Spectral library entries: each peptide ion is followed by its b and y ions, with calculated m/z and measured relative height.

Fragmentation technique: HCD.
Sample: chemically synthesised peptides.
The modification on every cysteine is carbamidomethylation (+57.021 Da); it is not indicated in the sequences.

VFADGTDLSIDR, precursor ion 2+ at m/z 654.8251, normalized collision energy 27
175.119/6 <y1>
247.144/52 <b2>
290.146/3 <y2>
318.181/8 <b3>
403.230/3 <y3>
433.208/4 <b4>
490.262/12 <y4>
496.238/1 <y9++>
531.757/3 <y10++>
591.277/1 <b6>
603.346/12 <y5>
605.291/10 <y11++>
706.304/1 <b7>
718.373/13 <y6>
819.421/10 <y7>
876.442/32 <y8>
991.469/45 <y9>
1062.506/100 <y10>
1209.575/9 <y11>

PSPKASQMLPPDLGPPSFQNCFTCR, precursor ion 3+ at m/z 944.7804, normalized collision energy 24
175.119/3 <y1>
436.197/4 <y3>
625.316/5 <b12++>
681.858/4 <b13++>
707.306/47 <y11++>
710.369/7 <b14++>
735.816/18 <y12++>
758.895/4 <b15++>
792.358/5 <y13++>
827.408/7 <b8>
850.937/4 <b17++>
857.339/3 <y6>
924.472/6 <b18++>
940.492/61 <b9>
946.925/100 <y16++>
985.398/4 <y7>
1003.467/3 <y17++>
1132.466/3 <y8>
1219.498/3 <y9>
1249.625/2 <b12>
1316.551/9 <y10>
1362.709/6 <b13>
1413.604/11 <y11>
1419.730/12 <b14>
1470.625/7 <y12>

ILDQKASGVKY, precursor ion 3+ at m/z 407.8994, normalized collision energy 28
182.081/14 <y1>
227.175/15 <b2>
310.176/36 <y2>
342.202/4 <b3>
376.719/5 <y7++>
409.245/3 <y3>
440.748/25 <y8++>
466.266/7 <y4>
498.261/87 <y9++>
553.298/21 <y5>
554.803/100 <y10++>
624.335/27 <y6>
752.430/23 <y7>
880.489/5 <y8>
995.516/5 <y9>

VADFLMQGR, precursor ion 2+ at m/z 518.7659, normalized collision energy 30
171.113/37 <b2>
175.119/3 <y1>
232.140/9 <y2>
286.140/35 <b3>
302.665/1 <y5++>
360.199/17 <y3>
433.208/6 <b4>
469.232/1 <y8++>
491.239/68 <y4>
546.292/4 <b5>
604.324/55 <y5>
751.392/41 <y6>
866.419/100 <y7>
937.456/39 <y8>